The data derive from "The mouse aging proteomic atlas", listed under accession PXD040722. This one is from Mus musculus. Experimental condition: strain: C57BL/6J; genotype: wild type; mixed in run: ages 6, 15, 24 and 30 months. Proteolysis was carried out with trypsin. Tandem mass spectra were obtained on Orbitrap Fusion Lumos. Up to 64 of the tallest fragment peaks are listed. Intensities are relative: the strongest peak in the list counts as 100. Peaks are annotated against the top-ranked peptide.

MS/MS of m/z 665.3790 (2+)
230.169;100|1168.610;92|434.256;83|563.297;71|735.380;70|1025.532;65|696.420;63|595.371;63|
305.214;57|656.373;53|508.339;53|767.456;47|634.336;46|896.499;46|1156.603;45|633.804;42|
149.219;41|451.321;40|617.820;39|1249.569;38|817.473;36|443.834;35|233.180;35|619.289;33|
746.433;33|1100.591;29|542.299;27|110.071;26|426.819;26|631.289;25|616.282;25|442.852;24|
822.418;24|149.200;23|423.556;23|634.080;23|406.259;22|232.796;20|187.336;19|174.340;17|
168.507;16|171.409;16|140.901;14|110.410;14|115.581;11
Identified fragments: 305.214 [tag ion] | 406.259 [a1] | 434.256 [b1] | 451.321 [y1] | 508.339 [y2] | 563.297 [b2] | 595.371 [y3] | 634.336 [b3] | 656.373 [precursor-H2O²⁺] | 696.420 [y4] | 735.380 [b4] | 767.456 [y5] | 822.418 [b5] | 896.499 [y6]
Best candidate: [+304.2071]-EEATSGK[+304.2071] (0.99)
Modified residues: a TMTpro tag on the N-terminus and a TMTpro tag on K7; Calculated monoisotopic mass: 1328.7433 Da; Precursor mass error: +0.1 ppm; Share of listed intensity explained: 42%; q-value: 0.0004; Neutral mass: 1328.743 Da; Stretches of unproven order: none